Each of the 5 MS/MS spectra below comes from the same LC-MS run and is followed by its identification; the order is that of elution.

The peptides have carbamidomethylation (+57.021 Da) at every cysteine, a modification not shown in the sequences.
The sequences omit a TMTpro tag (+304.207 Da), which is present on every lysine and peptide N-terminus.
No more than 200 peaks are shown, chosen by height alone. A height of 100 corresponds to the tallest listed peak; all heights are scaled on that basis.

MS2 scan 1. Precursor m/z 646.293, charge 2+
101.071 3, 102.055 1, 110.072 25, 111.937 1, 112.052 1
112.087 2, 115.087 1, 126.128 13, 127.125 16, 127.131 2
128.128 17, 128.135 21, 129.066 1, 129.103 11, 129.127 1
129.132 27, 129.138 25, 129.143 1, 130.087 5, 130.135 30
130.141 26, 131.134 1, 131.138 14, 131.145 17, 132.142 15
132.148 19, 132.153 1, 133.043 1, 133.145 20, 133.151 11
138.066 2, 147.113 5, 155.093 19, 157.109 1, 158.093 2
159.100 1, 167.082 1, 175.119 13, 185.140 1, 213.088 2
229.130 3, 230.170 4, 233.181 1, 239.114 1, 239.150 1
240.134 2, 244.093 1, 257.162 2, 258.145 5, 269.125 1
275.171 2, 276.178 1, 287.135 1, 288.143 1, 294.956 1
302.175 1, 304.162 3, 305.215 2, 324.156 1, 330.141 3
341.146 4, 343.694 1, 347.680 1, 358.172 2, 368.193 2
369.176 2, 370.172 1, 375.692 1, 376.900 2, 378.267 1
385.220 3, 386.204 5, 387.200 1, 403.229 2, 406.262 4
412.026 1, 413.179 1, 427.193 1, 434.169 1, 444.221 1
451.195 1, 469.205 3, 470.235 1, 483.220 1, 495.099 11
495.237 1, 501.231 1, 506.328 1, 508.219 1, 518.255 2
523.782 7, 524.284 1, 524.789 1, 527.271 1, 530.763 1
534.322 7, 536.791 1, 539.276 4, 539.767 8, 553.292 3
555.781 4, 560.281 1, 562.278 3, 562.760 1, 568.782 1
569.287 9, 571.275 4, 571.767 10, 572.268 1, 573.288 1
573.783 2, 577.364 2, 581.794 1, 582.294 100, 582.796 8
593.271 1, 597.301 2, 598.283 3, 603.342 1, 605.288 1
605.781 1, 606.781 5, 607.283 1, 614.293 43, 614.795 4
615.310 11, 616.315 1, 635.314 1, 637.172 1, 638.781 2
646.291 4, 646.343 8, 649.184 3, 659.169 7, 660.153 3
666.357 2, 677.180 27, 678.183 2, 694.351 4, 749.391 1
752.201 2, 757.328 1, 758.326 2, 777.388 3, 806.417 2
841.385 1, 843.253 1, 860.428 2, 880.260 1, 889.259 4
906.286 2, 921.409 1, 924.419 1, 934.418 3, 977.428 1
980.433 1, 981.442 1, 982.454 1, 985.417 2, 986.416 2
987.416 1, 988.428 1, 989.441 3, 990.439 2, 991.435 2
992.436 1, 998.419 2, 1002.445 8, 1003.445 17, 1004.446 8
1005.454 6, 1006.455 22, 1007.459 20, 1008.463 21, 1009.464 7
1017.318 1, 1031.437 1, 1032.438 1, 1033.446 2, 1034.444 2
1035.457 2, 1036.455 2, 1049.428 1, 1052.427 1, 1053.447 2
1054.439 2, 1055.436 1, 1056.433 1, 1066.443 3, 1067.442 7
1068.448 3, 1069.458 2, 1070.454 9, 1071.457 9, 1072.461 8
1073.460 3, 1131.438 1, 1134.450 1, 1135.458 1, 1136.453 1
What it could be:
1. TQCM[Oxidation]M[Oxidation]ER 90%
Modifications: oxidation on M4 and oxidation on M5 | Monoisotopic mass: 1290.5691 Da | Cleavages seen: 6 of 6 | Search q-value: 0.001 | From protein: Unhealthy ribosome biogenesis protein 2 homolog (URB2, Q14146)
Annotation:
101.071 → imm(Q)
102.055 → imm(E)
112.087 → imm(R-NH3)
126.128 → reporter ion
127.125 → reporter ion
127.131 → reporter ion
128.128 → reporter ion
128.135 → reporter ion
129.127 → reporter ion
129.132 → reporter ion
129.138 → reporter ion
129.143 → reporter ion
130.135 → reporter ion
130.141 → reporter ion
131.134 → reporter ion
131.138 → reporter ion
131.145 → reporter ion
132.142 → reporter ion
132.148 → reporter ion
132.153 → reporter ion
133.043 → imm(C(cam))
133.145 → reporter ion
133.151 → reporter ion
157.109 → y1-H2O
158.093 → y1-NH3
175.119 → y1
287.135 → y2-NH3
304.162 → y2
305.215 → tag ion
378.267 → a1
387.200 → y3-CH4SO
406.262 → b1
434.169 → y3-NH3
451.195 → y3
506.328 → a2
534.322 → b2
614.293 → parent-CH4SO^2
614.795 → parent-CH4SO^2 M+1
646.291 → parent^2
666.357 → a3
694.351 → b3
777.388 → b4-CH4SO
841.385 → b4
924.419 → b5-CH4SO
988.428 → b5

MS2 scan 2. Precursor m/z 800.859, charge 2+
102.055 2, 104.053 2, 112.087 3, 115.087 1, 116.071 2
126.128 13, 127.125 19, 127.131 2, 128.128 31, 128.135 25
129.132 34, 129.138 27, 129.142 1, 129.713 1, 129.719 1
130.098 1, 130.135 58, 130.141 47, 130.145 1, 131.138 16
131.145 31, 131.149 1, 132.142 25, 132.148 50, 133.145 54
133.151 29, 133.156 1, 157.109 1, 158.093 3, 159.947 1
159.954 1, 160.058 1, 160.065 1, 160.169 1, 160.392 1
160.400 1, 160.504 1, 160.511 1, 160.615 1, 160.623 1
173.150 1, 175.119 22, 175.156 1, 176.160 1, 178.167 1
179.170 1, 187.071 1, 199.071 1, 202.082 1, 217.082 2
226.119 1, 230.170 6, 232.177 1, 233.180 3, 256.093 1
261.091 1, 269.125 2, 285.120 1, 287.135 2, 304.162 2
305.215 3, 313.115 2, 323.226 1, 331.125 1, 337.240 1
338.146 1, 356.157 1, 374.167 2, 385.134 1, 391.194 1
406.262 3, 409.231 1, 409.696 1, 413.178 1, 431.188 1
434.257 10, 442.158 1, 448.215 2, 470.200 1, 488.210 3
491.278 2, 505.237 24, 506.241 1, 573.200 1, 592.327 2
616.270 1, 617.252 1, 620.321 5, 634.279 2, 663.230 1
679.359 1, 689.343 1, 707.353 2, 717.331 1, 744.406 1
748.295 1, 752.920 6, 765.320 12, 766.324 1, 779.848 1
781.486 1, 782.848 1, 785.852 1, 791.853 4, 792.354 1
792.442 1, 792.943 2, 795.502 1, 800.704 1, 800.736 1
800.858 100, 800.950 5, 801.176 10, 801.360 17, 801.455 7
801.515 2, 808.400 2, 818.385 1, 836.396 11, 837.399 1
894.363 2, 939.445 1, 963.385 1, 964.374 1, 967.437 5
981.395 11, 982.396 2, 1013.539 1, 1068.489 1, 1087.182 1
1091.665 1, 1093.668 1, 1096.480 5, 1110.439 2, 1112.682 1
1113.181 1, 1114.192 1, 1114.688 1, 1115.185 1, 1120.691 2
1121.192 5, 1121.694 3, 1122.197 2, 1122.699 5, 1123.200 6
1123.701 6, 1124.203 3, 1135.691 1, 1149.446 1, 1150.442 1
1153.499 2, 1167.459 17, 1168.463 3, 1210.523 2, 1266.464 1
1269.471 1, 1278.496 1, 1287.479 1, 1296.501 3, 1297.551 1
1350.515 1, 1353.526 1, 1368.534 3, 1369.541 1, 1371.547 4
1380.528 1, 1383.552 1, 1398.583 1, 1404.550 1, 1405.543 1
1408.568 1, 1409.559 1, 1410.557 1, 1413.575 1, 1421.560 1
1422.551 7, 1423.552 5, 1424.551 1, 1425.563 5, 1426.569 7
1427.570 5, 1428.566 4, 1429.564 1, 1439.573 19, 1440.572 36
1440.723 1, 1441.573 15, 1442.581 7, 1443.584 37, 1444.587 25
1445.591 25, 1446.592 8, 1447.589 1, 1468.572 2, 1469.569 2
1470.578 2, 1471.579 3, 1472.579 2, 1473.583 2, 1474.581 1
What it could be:
1. EGESEMEGGSER 99%
Modifications: only the fixed ones | Monoisotopic mass: 1599.7007 Da | Cleavages seen: 11 of 11 | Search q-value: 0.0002 | From protein: Transcription elongation factor A protein-like 4 (TCEAL4, Q96EI5)
Annotation:
102.055 → imm(E)
104.053 → imm(M)
112.087 → imm(R-NH3)
126.128 → reporter ion
127.125 → reporter ion
127.131 → reporter ion
128.128 → reporter ion
128.135 → reporter ion
129.132 → reporter ion
129.138 → reporter ion
129.142 → reporter ion
130.135 → reporter ion
130.141 → reporter ion
130.145 → reporter ion
131.138 → reporter ion
131.145 → reporter ion
131.149 → reporter ion
132.142 → reporter ion
132.148 → reporter ion
133.145 → reporter ion
133.151 → reporter ion
133.156 → reporter ion
157.109 → y1-H2O
158.093 → y1-NH3
175.119 → y1
187.071 → int(GE)
199.071 → int(ES-H2O)
202.082 → int(GGS)
217.082 → int(ES)
261.091 → int(EM)
287.135 → y2-NH3
304.162 → y2
305.215 → tag ion
331.125 → int(EGGS)
374.167 → y3-NH3
391.194 → y3
406.262 → a1
431.188 → y4-NH3
434.257 → b1
448.215 → y4
488.210 → y5-NH3
491.278 → b2
505.237 → y5
506.241 → y5 M+1
592.327 → a3
616.270 → y6-H2O
617.252 → y6-NH3
620.321 → b3
634.279 → y6
679.359 → a4
689.343 → b4-H2O
707.353 → b4
748.295 → y7-NH3
765.320 → y7
766.324 → y7 M+1
791.853 → parent-H2O^2
792.354 → parent-H2O^2 M+1
800.858 → parent^2
801.360 → parent^2 M+1
808.400 → a5
818.385 → b5-H2O
836.396 → b5
837.399 → b5 M+1
894.363 → y8
939.445 → a6
963.385 → y9-H2O
964.374 → y9-NH3
967.437 → b6
981.395 → y9
982.396 → y9 M+1
1068.489 → a7
1096.480 → b7
1110.439 → y10
1149.446 → y11-H2O
1150.442 → y11-H2O M+1
1153.499 → b8
1167.459 → y11
1168.463 → y11 M+1
1210.523 → b9
1297.551 → b10

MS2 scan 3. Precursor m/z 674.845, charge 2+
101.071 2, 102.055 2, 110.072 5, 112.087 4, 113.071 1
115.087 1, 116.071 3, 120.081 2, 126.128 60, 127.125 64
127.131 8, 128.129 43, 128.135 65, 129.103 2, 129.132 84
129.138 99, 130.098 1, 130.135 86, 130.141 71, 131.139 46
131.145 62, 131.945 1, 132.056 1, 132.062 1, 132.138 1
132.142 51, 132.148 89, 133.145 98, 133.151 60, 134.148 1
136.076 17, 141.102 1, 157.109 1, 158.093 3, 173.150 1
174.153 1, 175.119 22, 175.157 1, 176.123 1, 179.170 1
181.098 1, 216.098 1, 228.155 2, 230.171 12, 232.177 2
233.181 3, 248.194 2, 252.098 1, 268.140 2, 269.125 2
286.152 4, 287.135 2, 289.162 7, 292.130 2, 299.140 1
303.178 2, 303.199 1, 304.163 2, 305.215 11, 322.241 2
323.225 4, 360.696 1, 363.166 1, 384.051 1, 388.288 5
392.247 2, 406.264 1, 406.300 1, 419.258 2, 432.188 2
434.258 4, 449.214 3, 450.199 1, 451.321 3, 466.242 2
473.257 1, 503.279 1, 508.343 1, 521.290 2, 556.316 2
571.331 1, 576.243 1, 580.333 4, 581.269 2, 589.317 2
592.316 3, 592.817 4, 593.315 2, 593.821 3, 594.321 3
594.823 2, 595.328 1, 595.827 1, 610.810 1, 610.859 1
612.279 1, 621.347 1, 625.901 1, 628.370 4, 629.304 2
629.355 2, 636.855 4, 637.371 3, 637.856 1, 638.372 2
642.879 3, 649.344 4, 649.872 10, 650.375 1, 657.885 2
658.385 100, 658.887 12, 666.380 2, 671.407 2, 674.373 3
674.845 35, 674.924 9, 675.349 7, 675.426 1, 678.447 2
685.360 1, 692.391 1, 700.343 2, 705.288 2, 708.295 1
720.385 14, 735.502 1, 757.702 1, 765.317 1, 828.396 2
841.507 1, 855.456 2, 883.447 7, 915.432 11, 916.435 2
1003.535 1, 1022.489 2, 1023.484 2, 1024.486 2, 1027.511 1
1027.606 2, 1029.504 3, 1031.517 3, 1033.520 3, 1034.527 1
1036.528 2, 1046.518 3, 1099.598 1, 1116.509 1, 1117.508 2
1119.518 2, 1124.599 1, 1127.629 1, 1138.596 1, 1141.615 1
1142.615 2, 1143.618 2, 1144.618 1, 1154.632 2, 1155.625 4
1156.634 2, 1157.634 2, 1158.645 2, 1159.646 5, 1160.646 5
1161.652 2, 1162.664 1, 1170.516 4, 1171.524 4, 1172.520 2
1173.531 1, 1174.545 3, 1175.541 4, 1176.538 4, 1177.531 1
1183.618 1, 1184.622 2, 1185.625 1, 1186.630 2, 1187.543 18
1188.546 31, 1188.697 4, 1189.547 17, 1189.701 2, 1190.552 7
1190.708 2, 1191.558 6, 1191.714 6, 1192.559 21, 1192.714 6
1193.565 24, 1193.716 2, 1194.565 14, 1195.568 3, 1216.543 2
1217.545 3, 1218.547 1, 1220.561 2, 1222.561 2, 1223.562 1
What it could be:
1. ESQAYYQR 99%
Modifications: only the fixed ones | Monoisotopic mass: 1347.6744 Da | Cleavages seen: 7 of 7 | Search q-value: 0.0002 | From protein: Major prion protein (PRNP, P04156)
Annotation:
101.071 → imm(Q)
102.055 → imm(E)
112.087 → imm(R-NH3)
126.128 → reporter ion
127.125 → reporter ion
127.131 → reporter ion
128.129 → reporter ion
128.135 → reporter ion
129.132 → reporter ion
129.138 → reporter ion
130.135 → reporter ion
130.141 → reporter ion
131.139 → reporter ion
131.145 → reporter ion
132.138 → reporter ion
132.142 → reporter ion
132.148 → reporter ion
133.145 → reporter ion
133.151 → reporter ion
134.148 → reporter ion
136.076 → imm(Y)
157.109 → y1-H2O
158.093 → y1-NH3
175.119 → y1
176.123 → y1 M+1
269.125 → int(SQA-H2O)
286.152 → y2-NH3
287.135 → int(SQA)
303.178 → y2
305.215 → tag ion
363.166 → int(QAY)
406.264 → a1
434.258 → b1
449.214 → y3-NH3
450.199 → int(SQAY)
466.242 → y3
503.279 → b2-H2O
521.290 → b2
612.279 → y4-NH3
629.304 → y4
649.344 → b3
674.845 → parent^2
675.349 → parent^2 M+1
692.391 → a4
700.343 → y5
720.385 → b4
828.396 → y6
855.456 → a5
883.447 → b5
915.432 → y7
916.435 → y7 M+1
1046.518 → b6

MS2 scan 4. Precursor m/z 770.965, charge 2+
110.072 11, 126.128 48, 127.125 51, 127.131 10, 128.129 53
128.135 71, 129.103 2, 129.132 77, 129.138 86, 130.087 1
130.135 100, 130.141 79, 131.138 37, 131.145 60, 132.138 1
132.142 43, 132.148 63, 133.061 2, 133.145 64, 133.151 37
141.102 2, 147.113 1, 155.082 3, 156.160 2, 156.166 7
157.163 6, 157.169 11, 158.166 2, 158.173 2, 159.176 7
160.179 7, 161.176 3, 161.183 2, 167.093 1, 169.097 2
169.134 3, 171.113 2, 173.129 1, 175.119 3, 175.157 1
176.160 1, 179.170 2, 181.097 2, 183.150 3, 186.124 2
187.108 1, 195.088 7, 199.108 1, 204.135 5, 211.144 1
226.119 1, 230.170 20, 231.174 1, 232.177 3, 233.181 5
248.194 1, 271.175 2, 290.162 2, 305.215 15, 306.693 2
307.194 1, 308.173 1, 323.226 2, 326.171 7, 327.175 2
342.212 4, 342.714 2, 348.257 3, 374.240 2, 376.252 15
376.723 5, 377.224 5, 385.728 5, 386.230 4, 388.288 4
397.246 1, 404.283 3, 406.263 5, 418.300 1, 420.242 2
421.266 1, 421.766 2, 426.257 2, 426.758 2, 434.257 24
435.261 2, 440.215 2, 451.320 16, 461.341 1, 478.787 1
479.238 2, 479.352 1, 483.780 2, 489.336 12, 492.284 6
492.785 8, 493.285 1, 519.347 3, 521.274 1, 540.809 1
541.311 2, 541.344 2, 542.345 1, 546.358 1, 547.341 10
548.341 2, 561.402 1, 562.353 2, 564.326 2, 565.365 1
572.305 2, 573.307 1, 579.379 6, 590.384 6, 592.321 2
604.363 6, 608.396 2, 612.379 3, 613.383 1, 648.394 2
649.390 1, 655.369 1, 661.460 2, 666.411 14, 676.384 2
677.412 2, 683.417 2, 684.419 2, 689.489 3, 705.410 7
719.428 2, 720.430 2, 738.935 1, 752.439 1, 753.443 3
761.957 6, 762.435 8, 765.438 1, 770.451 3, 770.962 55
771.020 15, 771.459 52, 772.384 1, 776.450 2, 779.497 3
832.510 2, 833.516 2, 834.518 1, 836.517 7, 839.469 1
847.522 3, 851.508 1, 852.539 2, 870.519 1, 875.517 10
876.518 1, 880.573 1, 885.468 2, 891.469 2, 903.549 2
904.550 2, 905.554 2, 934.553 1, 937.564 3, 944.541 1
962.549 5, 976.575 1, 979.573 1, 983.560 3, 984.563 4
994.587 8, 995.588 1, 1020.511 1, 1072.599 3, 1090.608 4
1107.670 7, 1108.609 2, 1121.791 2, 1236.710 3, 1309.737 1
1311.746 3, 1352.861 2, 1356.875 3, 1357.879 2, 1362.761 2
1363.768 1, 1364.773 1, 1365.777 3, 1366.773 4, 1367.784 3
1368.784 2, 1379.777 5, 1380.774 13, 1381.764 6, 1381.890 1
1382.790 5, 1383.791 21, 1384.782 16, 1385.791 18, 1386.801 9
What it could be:
1. ELGTGLSQK 99%
Modifications: only the fixed ones | Monoisotopic mass: 1539.9118 Da | Cleavages seen: 8 of 8 | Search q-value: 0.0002 | From protein: DNA topoisomerase 2-binding protein 1 (TOPBP1, Q92547)
Annotation:
126.128 → reporter ion
127.125 → reporter ion
127.131 → reporter ion
128.129 → reporter ion
128.135 → reporter ion
129.132 → reporter ion
129.138 → reporter ion
130.135 → reporter ion
130.141 → reporter ion
131.138 → reporter ion
131.145 → reporter ion
132.138 → reporter ion
132.142 → reporter ion
132.148 → reporter ion
133.145 → reporter ion
133.151 → reporter ion
305.215 → tag ion
406.263 → a1
434.257 → b1
435.261 → b1 M+1
451.320 → y1
519.347 → a2
547.341 → b2
548.341 → b2 M+1
562.353 → y2-NH3
579.379 → y2
604.363 → b3
648.394 → y3-H2O
649.390 → y3-NH3
666.411 → y3
677.412 → a4
705.410 → b4
761.957 → parent-H2O^2
762.435 → b5
770.962 → parent^2
771.459 → parent^2 M+1
779.497 → y4
836.517 → y5
847.522 → a6
875.517 → b6
876.518 → b6 M+1
934.553 → a7
937.564 → y6
944.541 → b7-H2O
962.549 → b7
976.575 → y7-H2O
994.587 → y7
995.588 → y7 M+1
1072.599 → b8-H2O
1090.608 → b8
1107.670 → y8

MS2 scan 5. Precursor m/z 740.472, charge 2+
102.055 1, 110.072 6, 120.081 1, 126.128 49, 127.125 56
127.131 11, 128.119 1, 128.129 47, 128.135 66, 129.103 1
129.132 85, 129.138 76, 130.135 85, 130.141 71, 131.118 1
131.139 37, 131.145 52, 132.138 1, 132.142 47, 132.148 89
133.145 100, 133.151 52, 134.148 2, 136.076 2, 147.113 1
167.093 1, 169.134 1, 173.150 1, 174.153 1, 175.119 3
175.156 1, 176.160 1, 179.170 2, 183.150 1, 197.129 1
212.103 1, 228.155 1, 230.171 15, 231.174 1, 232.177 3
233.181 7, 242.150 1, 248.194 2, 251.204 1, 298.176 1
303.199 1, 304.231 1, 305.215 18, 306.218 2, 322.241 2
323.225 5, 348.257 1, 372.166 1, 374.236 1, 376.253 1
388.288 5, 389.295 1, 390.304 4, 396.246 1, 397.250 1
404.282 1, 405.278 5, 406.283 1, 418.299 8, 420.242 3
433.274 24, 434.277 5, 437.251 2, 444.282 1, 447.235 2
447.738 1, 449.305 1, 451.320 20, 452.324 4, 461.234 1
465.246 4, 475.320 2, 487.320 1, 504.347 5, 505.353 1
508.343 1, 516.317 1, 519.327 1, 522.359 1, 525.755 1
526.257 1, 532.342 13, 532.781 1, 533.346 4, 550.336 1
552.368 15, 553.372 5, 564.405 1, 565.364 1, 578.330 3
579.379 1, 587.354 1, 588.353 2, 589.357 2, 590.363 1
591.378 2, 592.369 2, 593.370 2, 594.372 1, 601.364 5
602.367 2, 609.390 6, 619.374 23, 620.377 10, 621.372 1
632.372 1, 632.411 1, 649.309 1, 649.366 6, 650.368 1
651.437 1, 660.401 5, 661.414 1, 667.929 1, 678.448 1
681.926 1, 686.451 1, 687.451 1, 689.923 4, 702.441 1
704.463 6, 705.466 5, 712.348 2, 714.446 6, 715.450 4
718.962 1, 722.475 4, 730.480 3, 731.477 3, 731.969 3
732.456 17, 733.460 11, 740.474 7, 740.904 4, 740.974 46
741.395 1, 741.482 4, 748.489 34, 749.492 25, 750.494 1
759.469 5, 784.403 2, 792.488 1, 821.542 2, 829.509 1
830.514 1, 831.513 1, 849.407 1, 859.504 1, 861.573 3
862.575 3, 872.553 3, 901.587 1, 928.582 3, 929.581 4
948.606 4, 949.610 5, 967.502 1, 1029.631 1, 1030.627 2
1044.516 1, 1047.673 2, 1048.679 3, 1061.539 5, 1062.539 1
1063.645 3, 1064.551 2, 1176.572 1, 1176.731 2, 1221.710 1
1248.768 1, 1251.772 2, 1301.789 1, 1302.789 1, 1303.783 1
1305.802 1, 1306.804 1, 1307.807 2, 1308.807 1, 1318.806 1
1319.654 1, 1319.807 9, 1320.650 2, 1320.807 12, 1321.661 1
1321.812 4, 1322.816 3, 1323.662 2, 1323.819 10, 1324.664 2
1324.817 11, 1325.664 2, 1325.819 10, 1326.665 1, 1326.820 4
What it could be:
1. QVSLPVTK 99%
Modifications: only the fixed ones | Monoisotopic mass: 1478.9318 Da | Cleavages seen: 7 of 7 | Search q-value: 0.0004 | From protein: Disabled homolog 2 (DAB2, P98082)
Annotation:
126.128 → reporter ion
127.125 → reporter ion
127.131 → reporter ion
128.129 → reporter ion
128.135 → reporter ion
129.132 → reporter ion
129.138 → reporter ion
130.135 → reporter ion
130.141 → reporter ion
131.139 → reporter ion
131.145 → reporter ion
132.138 → reporter ion
132.142 → reporter ion
132.148 → reporter ion
133.145 → reporter ion
133.151 → reporter ion
134.148 → reporter ion
169.134 → int(PV-CO)
197.129 → int(PV)
298.176 → int(SLP)
305.215 → tag ion
306.218 → tag ion M+1
405.278 → a1
406.283 → a1 M+1
433.274 → b1
434.277 → b1 M+1
451.320 → y1
452.324 → y1 M+1
504.347 → a2
505.353 → a2 M+1
532.342 → b2
533.346 → b2 M+1
552.368 → y2
553.372 → y2 M+1
591.378 → a3
601.364 → b3-H2O
602.367 → b3-H2O M+1
619.374 → b3
620.377 → b3 M+1
651.437 → y3
704.463 → a4
705.466 → a4 M+1
714.446 → b4-H2O
715.450 → b4-H2O M+1
730.480 → y4-H2O
732.456 → b4
733.460 → b4 M+1
740.474 → parent^2
748.489 → y4
749.492 → y4 M+1
750.494 → y4 M+2
829.509 → b5
830.514 → b5 M+1
861.573 → y5
862.575 → y5 M+1
928.582 → b6
948.606 → y6
1029.631 → b7
1047.673 → y7

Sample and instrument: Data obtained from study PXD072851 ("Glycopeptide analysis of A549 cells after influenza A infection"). Host proteins cross-linked to influenza A haemagglutinin were knocked down by siRNA in A549 cells, and the effect on the host proteome and on haemagglutinin glycosylation after infection was measured. Full proteome and glycopeptide-enriched samples were TMT-labelled, pooled and pre-fractionated before LC-MS/MS; these runs are full-proteome fractions of one TMT set. Sample conditions: organism: Homo sapiens; influenza A virus; strain: A549; material: cells; fraction: F13. Proteins were cut into peptides with trypsin. The experiment used HCD for fragmentation.